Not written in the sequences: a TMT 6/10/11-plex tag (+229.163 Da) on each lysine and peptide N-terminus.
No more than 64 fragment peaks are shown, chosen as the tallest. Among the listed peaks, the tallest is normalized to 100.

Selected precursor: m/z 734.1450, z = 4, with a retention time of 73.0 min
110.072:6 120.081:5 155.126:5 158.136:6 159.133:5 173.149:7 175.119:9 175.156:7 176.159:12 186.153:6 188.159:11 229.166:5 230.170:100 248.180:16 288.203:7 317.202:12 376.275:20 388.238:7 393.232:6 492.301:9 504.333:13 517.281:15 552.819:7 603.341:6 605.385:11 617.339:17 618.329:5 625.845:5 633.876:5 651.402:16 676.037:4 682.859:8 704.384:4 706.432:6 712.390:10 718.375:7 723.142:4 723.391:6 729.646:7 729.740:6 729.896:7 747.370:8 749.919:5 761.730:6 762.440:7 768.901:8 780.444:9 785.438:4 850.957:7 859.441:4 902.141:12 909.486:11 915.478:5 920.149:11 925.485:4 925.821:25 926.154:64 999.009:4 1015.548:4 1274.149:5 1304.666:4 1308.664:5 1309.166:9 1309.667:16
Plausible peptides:
- SAETEKEMATMKEEFQK - 0.99
Molecular formula: C116[13C]16H217N25[15N]4O40S2
Mass error: -6.4 ppm
Matched intensity: 49%
Residues whose order the peaks leave open: none
Explained peaks:
- 120.081: immonium F
- 230.170: intact tag
- 317.202: b1
- 376.275: y1
- 388.238: b2
- 504.333: y2
- 517.281: b3
- 552.819: b6^2
- 617.339: b7^2
- 618.329: b4
- 633.876: y6^2
- 651.402: y3
- 682.859: b8^2
- 718.375: b9^2
- 729.646: parent-H2O^4
- 729.740: y12^3
- 729.896: parent-NH3^4
- 747.370: b5
- 749.919: y8^2
- 761.730: b14^3
- 762.440: y4-H2O
- 768.901: b10^2
- 780.444: y4
- 785.438: y9^2
- 850.957: y10^2
- 909.486: y5
- 915.478: y11^2

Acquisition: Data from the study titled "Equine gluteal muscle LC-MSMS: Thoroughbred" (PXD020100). The sample was taken from Equus caballus. Conditions of this sample: strain: Thoroughbred; material: gluteus medius muscle; mixed groups: 5 RER-susceptible and 5 control horses in one TMT11 multiplex. Peptides were generated by digestion with trypsin. Measured on Q Exactive HF.